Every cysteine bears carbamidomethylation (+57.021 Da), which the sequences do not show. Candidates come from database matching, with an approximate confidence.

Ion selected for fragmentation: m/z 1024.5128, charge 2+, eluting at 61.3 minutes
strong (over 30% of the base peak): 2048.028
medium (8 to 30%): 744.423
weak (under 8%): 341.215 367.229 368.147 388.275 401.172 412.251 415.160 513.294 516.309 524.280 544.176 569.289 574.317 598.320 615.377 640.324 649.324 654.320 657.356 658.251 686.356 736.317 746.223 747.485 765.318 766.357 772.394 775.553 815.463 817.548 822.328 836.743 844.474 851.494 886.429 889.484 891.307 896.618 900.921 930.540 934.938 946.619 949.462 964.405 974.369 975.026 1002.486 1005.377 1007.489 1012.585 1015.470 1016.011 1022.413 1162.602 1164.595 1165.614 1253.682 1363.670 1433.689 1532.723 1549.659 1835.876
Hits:
- VIQAEGSNSSM[+15.9949]LAEVEVLR (99%)
Molecular formula: C85H146N24O32S
Precursor error: -7.1 ppm
Backbone bonds with an ion: 10 of 18
Order not shown by the fragments: V1-I2, E5-G6, N8-S9, S10-L12, E16-R19
Peak assignments:
341.215	b3
412.251	b4
516.309	y4
524.280	b5-NH3
598.320	b6
615.377	y5
744.423	y6
815.463	y7
886.429	b9
1016.011	p-NH3++
1162.602	y10
1363.670	y12
1433.689	y13-NH3
1532.723	b15
1835.876	y17
2048.028	p

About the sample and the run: The sample was prepared from Bos taurus. Experimental condition: material: pool of 4 embryos; time: blastocyst. The sample was digested using trypsin. Acquired on timsTOF.